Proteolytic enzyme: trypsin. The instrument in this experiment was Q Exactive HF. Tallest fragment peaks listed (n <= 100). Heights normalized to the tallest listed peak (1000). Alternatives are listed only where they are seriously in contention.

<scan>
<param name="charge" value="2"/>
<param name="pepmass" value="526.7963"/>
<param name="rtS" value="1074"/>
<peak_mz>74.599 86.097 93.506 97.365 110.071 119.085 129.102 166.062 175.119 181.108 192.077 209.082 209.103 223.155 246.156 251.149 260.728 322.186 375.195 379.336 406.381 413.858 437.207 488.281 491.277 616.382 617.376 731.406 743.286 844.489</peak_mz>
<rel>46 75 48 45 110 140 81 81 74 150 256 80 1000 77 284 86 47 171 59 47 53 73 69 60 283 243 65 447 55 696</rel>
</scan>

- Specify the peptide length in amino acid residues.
  It has 9 residues.

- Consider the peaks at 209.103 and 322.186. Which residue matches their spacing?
  Subtraction gives 113.083, which matches the residue mass of leucine or isoleucine (L/I) (113.084).

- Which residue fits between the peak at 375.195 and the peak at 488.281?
  Observed difference: 113.086. Matching residue: leucine or isoleucine (L/I). Residue mass: 113.084.

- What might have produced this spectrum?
  AHIDKLEAR
ID confidence: 99%

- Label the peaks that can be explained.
  86.10 (immonium L/I) | 110.07 (immonium H) | 175.12 (y1) | 181.11 (a2) | 209.10 (b2) | 223.16 (int(HI-CO)) | 246.16 (y2) | 251.15 (int(HI)) | 322.19 (b3) | 375.20 (y3) | 488.28 (y4) | 491.28 (y8²⁺) | 616.38 (y5) | 731.41 (y6) | 844.49 (y7)